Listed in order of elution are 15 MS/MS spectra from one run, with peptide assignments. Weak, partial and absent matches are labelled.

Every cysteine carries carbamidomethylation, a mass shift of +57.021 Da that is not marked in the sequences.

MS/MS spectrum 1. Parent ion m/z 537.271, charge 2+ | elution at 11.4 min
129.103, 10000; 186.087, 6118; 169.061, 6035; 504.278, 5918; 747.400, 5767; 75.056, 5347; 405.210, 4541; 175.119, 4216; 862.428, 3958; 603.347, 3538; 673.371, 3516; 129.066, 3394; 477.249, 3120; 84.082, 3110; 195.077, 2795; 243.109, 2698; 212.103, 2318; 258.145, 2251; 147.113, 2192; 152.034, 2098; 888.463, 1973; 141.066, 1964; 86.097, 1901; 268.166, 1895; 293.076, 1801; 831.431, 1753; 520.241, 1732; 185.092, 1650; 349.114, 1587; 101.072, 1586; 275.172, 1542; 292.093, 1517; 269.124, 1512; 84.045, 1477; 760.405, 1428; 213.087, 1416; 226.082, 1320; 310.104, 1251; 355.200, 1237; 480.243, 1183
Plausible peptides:
1. NPDGSVVTER 0.99
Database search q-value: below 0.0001
Matched peaks: y4 at 504.278 | y7 at 747.400 | y3 at 405.210 | y1 at 175.119 | y8 at 862.428 | y5 at 603.347 | b2-NH3 at 195.077 | b2 at 212.103 | Imm-E-H2O at 84.045 | b3-NH3 at 310.104 | y9++ at 480.243

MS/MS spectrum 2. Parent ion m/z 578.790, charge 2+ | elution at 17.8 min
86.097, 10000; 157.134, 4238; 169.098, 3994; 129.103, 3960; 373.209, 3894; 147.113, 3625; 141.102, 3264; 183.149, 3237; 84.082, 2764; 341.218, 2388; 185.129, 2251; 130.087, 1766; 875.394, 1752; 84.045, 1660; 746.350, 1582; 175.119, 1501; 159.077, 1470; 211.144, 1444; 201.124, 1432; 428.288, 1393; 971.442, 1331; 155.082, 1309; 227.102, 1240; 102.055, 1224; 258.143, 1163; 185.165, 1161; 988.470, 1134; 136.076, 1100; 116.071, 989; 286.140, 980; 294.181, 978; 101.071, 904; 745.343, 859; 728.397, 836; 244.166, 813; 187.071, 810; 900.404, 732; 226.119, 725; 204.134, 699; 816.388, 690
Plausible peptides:
1. APIEGMGQPEK 0.99
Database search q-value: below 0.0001
Matched peaks: Imm-L/I at 86.097 | b2 at 169.098 | y1-H2O at 129.103 | y3 at 373.209 | y1 at 147.113 | a2 at 141.102 | internal PI-CO at 183.149 | Imm-K-NH3 at 84.082 | y1-NH3 at 130.087 | y8 at 875.394 | Imm-E-H2O at 84.045 | y7 at 746.350 | internal EG-CO at 159.077 | internal PI at 211.144 | internal PE at 227.102 | Imm-E at 102.055 | y2-H2O at 258.143 | y9 at 988.470 | Imm-Q at 101.071 | internal EG at 187.071 | internal QP at 226.119

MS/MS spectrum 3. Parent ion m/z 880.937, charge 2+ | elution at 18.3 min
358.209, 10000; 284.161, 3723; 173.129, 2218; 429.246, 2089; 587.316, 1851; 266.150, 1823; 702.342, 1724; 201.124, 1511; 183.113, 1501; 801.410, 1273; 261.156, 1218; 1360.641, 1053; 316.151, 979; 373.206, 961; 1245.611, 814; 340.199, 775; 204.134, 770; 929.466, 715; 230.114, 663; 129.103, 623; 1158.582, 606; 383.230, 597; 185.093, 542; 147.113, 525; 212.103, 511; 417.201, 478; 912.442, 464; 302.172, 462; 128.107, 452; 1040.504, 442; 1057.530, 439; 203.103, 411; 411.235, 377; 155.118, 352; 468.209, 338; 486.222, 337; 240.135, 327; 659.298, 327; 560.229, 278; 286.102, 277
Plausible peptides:
1. VTTVDSTQQVDGTAPGGK 0.99
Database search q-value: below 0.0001
Matched peaks: y4 at 358.209 | b3-H2O at 284.161 | a2 at 173.129 | y5 at 429.246 | y7 at 587.316 | y8 at 702.342 | b2 at 201.124 | b2-H2O at 183.113 | y9 at 801.410 | y3 at 261.156 | y14 at 1360.641 | internal TVD at 316.151 | y13 at 1245.611 | y4-H2O at 340.199 | y2 at 204.134 | y10 at 929.466 | internal TQ at 230.114 | y1-H2O at 129.103 | y12 at 1158.582 | b4-H2O at 383.230 | internal TT-H2O at 185.093 | y1 at 147.113 | internal PGG at 212.103 | internal TTVD at 417.201 | y10-NH3 at 912.442 | b3 at 302.172 | y11-NH3 at 1040.504 | y11 at 1057.530 | internal TT at 203.103

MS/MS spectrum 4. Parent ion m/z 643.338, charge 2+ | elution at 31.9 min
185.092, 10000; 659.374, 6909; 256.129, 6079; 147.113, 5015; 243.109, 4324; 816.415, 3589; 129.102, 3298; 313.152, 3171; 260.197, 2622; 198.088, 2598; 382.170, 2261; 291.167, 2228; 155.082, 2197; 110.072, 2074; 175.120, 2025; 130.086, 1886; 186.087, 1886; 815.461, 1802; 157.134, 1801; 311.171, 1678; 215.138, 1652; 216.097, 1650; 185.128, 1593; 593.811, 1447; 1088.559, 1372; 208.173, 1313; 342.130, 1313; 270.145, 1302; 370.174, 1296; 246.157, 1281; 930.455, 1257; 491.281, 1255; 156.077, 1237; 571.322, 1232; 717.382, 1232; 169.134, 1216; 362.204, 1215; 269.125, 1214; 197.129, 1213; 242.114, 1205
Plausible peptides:
1. (ac)-AAAGSAGVPATVSGK 0.99
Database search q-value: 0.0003
Matched peaks: b2 at 185.092 | y7 at 659.374 | b3 at 256.129 | y1 at 147.113 | y1-H2O at 129.102 | b4 at 313.152 | internal AGS-H2O at 198.088 | b5-H2O at 382.170 | y3 at 291.167 | y1-NH3 at 130.086 | y9 at 815.461 | internal AGS at 216.097 | internal PAT at 270.145 | y5 at 491.281 | internal VP-CO at 169.134 | internal VP at 197.129

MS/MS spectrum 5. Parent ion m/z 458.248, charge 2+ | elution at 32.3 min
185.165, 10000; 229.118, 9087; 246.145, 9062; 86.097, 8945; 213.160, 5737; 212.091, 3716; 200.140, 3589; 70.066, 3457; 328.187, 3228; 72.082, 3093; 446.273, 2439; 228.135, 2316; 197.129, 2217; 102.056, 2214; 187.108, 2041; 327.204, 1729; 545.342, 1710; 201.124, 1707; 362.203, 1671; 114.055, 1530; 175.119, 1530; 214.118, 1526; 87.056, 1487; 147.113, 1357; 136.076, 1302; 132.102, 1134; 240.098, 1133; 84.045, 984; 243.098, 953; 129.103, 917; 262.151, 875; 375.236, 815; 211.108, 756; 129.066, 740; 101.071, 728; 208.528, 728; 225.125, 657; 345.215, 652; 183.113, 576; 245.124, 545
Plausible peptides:
1. (pyro)-QLDTISQK 0.50
2. EQPSVLSR 0.10
Different peptides fit this precursor.
Matched peaks (top candidate): Imm-L/I at 86.097 | a2 at 197.129 | y3 at 362.203 | y1 at 147.113 | a1 at 84.045 | y1-H2O at 129.103 | Imm-Q at 101.071 | b2 at 225.125

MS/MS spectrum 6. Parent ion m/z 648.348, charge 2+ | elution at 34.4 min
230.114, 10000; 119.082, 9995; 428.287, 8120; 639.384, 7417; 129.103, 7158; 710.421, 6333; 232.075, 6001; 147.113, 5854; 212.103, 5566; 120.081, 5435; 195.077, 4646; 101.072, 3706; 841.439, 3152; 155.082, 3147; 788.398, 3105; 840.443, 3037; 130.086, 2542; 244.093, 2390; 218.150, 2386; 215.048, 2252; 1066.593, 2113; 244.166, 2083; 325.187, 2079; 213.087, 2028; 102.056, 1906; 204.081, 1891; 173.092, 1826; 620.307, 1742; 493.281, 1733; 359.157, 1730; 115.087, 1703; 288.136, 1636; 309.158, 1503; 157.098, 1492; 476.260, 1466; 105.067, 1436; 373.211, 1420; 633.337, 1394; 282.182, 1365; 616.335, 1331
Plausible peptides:
1. TQENIAPNPLAK 0.99
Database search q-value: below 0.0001
Matched peaks: b2 at 230.114 | y4 at 428.287 | y6 at 639.384 | y1-H2O at 129.103 | y7 at 710.421 | y1 at 147.113 | b2-H2O at 212.103 | Imm-Q at 101.072 | y1-NH3 at 130.086 | y2 at 218.150 | y10 at 1066.593 | internal NPL at 325.187 | b2-NH3 at 213.087 | Imm-E at 102.056 | internal PNPLA at 493.281 | b3 at 359.157 | internal PNP at 309.158 | internal IAP at 282.182

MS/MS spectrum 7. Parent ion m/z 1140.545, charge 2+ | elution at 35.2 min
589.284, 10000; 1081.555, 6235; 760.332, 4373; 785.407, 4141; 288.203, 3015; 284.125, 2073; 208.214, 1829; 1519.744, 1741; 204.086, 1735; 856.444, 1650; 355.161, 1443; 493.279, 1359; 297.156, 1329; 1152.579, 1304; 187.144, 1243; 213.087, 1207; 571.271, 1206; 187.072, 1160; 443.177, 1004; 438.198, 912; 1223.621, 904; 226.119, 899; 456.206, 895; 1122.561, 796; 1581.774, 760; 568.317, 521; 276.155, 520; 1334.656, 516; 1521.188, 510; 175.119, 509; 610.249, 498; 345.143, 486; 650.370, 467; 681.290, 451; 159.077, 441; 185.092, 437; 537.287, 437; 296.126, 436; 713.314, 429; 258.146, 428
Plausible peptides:
1. GEGTPDAATEQAAPQAPVPSEEK 0.90
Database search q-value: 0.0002
Matched peaks: y5 at 589.284 | y10 at 1081.555 | y7 at 785.407 | internal PDA at 284.125 | y8 at 856.444 | internal PDAA at 355.161 | internal PQAPV at 493.279 | internal APQ at 297.156 | y11 at 1152.579 | internal PD at 213.087 | y5-H2O at 571.271 | b2 at 187.072 | internal PSEE at 443.177 | y12 at 1223.621 | internal PQ at 226.119 | internal PDAAT at 456.206 | y15 at 1581.774 | y2 at 276.155 | y13-NH3 at 1334.656 | b7-H2O at 610.249 | b4 at 345.143 | b8-H2O at 681.290 | a2 at 159.077 | internal PS at 185.092 | y2-H2O at 258.146

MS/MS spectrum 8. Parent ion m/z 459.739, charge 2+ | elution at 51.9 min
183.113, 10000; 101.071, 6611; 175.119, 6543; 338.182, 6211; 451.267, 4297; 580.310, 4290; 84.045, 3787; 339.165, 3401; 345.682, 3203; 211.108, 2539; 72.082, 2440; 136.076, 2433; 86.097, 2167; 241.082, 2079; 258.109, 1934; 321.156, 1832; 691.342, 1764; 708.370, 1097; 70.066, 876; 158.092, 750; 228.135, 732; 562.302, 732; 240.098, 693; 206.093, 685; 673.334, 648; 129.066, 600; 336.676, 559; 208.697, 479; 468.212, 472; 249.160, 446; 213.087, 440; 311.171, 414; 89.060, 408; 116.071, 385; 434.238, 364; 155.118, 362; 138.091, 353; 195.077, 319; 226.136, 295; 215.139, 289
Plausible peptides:
1. (pyro)-QVQELYR 0.99
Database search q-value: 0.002
Matched peaks: a2 at 183.113 | Imm-Q at 101.071 | y1 at 175.119 | y2 at 338.182 | y3 at 451.267 | y4 at 580.310 | a1 at 84.045 | b3 at 339.165 | y5-H2O++ at 345.682 | b2 at 211.108 | Imm-V at 72.082 | Imm-Y at 136.076 | Imm-L/I at 86.097 | internal QE at 258.109 | b3-H2O at 321.156 | y5-NH3 at 691.342 | y5 at 708.370 | y1-NH3 at 158.092 | internal VQ at 228.135 | y4-H2O at 562.302 | internal QE-H2O at 240.098 | b4 at 468.212 | a3 at 311.171 | y3-NH3 at 434.238

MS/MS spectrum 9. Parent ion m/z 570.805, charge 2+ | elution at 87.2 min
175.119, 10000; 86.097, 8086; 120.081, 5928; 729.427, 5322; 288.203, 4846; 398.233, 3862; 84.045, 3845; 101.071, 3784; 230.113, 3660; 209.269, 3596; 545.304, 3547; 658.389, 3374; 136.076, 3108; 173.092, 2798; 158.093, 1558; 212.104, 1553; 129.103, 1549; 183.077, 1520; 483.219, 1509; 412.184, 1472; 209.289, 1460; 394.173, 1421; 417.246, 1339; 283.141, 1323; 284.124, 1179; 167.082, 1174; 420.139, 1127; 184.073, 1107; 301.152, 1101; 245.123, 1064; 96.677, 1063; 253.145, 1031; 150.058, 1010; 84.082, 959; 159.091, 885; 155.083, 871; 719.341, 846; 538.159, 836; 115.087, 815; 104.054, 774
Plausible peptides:
1. (pyro)-QATQALQEIR 0.99
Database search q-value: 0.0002
Matched peaks: y1 at 175.119 | Imm-L/I at 86.097 | y6 at 729.427 | y2 at 288.203 | a1 at 84.045 | Imm-Q at 101.071 | internal TQ at 230.113 | y4 at 545.304 | y5 at 658.389 | internal AT at 173.092 | y1-NH3 at 158.093 | internal TQ-H2O at 212.104 | b2 at 183.077 | b5 at 483.219 | b4 at 412.184 | b4-H2O at 394.173 | y3 at 417.246 | internal ATQ-H2O at 283.141 | b3 at 284.124 | internal ATQ at 301.152 | a2 at 155.083

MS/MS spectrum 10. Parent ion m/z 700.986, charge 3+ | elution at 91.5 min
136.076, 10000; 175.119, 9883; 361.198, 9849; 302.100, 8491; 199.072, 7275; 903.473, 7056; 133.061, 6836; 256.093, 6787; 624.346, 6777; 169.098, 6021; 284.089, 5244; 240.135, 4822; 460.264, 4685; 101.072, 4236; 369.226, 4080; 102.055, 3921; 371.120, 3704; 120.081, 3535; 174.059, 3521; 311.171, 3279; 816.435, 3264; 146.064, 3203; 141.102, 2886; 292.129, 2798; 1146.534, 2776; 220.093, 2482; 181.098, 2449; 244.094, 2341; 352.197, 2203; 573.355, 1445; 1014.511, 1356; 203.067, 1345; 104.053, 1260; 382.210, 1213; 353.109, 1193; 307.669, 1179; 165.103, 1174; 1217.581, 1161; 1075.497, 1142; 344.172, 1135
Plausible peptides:
1. (ac)-MEGDVPAAAAACYQPASPPR 0.90
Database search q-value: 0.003
Matched peaks: Imm-Y at 136.076 | y1 at 175.119 | internal EGD at 302.100 | y6 at 624.346 | internal EGD-H2O at 284.089 | internal PAA at 240.135 | Imm-Q at 101.072 | y3 at 369.226 | Imm-E at 102.055 | b1 at 174.059 | internal PAAA at 311.171 | a1 at 146.064 | y10 at 1146.534 | y3-NH3 at 352.197 | Imm-M at 104.053 | internal PAAAA at 382.210 | y11 at 1217.581 | y9 at 1075.497

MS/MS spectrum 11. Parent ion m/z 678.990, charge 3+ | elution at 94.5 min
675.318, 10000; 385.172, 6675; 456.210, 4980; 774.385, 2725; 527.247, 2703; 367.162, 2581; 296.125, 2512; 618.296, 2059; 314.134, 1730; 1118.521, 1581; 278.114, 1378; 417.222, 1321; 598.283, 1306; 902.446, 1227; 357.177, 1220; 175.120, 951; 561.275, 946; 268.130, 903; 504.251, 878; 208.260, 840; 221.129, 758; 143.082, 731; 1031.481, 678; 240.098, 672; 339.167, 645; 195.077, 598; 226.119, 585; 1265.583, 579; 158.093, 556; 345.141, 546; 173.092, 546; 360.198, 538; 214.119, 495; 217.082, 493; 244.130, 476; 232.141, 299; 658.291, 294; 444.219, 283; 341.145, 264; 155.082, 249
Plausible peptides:
1. (pyro)-QTTAAAAATFSEQVGGGSGGAGR 0.99
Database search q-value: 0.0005
Matched peaks: y9 at 675.318 | b4 at 385.172 | b5 at 456.210 | y10 at 774.385 | b6 at 527.247 | b4-H2O at 367.162 | b3-H2O at 296.125 | y8 at 618.296 | b3 at 314.134 | y13 at 1118.521 | y5 at 417.222 | b7 at 598.283 | y11 at 902.446 | a4 at 357.177 | y1 at 175.120 | y7 at 561.275 | y6 at 504.251 | internal AA at 143.082 | y12 at 1031.481 | b2-H2O at 195.077 | internal TAA-H2O at 226.119 | y14 at 1265.583 | y1-NH3 at 158.093 | internal SEQ at 345.141 | internal TA at 173.092 | y4 at 360.198 | internal AAA at 214.119 | internal SE at 217.082 | internal TAA at 244.130 | y2 at 232.141 | y9-NH3 at 658.291 | internal TA-H2O at 155.082

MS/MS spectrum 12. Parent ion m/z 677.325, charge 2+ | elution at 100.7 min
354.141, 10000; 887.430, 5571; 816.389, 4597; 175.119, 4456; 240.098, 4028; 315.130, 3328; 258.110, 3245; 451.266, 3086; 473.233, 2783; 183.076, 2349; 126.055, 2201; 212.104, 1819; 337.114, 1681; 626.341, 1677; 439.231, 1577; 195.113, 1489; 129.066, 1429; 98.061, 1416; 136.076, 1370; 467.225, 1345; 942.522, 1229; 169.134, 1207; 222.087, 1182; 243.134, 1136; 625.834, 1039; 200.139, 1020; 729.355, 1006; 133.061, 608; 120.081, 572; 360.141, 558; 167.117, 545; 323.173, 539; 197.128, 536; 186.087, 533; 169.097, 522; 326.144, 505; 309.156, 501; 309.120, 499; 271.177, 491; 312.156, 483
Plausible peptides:
1. (pyro)-QQNLASYDYIR 0.99
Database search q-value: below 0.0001
Matched peaks: b3 at 354.141 | y7 at 887.430 | y6 at 816.389 | y1 at 175.119 | b2 at 240.098 | y3 at 451.266 | a2 at 212.104 | b3-NH3 at 337.114 | a4 at 439.231 | Imm-Y at 136.076 | b4 at 467.225 | b2-H2O at 222.087 | y5 at 729.355 | a3 at 326.144 | y2-NH3 at 271.177

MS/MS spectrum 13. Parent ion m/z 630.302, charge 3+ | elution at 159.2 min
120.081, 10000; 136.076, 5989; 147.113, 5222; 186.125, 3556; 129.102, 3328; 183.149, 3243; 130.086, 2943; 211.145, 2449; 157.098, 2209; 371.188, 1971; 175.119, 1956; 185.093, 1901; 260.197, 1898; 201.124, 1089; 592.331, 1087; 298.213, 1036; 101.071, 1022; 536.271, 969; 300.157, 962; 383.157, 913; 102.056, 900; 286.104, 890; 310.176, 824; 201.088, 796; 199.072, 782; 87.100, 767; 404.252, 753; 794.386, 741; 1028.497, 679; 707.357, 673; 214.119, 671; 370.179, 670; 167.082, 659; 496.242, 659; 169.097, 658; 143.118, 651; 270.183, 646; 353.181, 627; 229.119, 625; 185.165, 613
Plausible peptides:
1. ESSPLYSPSFSDSTSAVK 0.90
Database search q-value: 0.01
Matched peaks: Imm-F at 120.081 | Imm-Y at 136.076 | y1 at 147.113 | y1-H2O at 129.102 | internal PL-CO at 183.149 | y1-NH3 at 130.086 | internal PL at 211.145 | internal SP-CO at 157.098 | internal SP at 185.093 | y6 at 592.331 | b4-H2O at 383.157 | a1 at 102.056 | b3-H2O at 286.104 | b2-H2O at 199.072 | y4 at 404.252 | y8 at 794.386 | y10 at 1028.497 | y7 at 707.357 | internal SP-H2O at 167.082 | b5-H2O at 496.242

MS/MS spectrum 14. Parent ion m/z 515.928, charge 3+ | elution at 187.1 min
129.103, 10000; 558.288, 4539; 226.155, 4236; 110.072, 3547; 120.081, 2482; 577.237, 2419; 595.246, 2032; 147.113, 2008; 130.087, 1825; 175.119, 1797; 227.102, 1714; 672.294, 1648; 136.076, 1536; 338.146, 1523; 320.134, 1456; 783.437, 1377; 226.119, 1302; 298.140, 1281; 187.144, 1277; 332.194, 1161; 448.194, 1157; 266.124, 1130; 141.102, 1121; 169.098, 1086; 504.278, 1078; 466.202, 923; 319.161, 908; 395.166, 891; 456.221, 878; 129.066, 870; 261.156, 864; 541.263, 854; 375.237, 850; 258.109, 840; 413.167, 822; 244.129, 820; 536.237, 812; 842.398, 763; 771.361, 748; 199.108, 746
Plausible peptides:
1. EAHQEPAPKPEANK 0.99
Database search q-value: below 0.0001
Matched peaks: y1-H2O at 129.103 | y5 at 558.288 | Imm-H at 110.072 | b5-H2O at 577.237 | b5 at 595.246 | y1 at 147.113 | y1-NH3 at 130.087 | b3 at 338.146 | b3-H2O at 320.134 | y7 at 783.437 | internal EPA at 298.140 | y3 at 332.194 | b4-H2O at 448.194 | b4 at 466.202 | internal HQE at 395.166 | y2 at 261.156 | y5-NH3 at 541.263 | y2-NH3 at 244.129

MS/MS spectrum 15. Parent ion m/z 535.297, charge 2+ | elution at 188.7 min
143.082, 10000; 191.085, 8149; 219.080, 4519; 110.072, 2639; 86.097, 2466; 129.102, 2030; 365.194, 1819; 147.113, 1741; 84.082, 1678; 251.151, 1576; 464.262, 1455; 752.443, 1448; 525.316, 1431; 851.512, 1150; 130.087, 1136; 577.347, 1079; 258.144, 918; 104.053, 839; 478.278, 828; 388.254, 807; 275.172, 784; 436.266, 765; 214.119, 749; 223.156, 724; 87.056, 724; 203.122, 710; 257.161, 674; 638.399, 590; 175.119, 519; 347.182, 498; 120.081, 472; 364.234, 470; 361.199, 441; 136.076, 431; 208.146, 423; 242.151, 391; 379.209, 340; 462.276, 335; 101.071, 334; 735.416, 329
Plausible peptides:
1. SMVNLHIQK 0.99
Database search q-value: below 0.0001
Matched peaks: a2 at 191.085 | b2 at 219.080 | Imm-H at 110.072 | Imm-L/I at 86.097 | y1-H2O at 129.102 | internal NLH at 365.194 | y1 at 147.113 | Imm-K-NH3 at 84.082 | internal LH at 251.151 | internal VNLH at 464.262 | y6 at 752.443 | y4 at 525.316 | y7 at 851.512 | y1-NH3 at 130.087 | y2-NH3 at 258.144 | Imm-M at 104.053 | internal NLHI at 478.278 | y3 at 388.254 | y2 at 275.172 | internal VN at 214.119 | internal LH-CO at 223.156 | Imm-N at 87.056 | y2-H2O at 257.161 | y5 at 638.399 | internal LHI at 364.234 | internal IQ at 242.151 | internal HIQ at 379.209 | Imm-Q at 101.071 | y6-NH3 at 735.416

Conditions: The biological source of the sample is Felis catus. Tissue homogenized in 8 M urea, reduced (TCEP), alkylated (iodoacetamide), trypsin digested, C18 cleaned; nanoLC DDA on Q Exactive HF, mostly 4 h gradients, three replicate runs per tissue. Recorded for this sample: material: brain tissue; health: healthy. The digestion used trypsin. Instrument used: Q Exactive HF. Fragmentation used: HCD.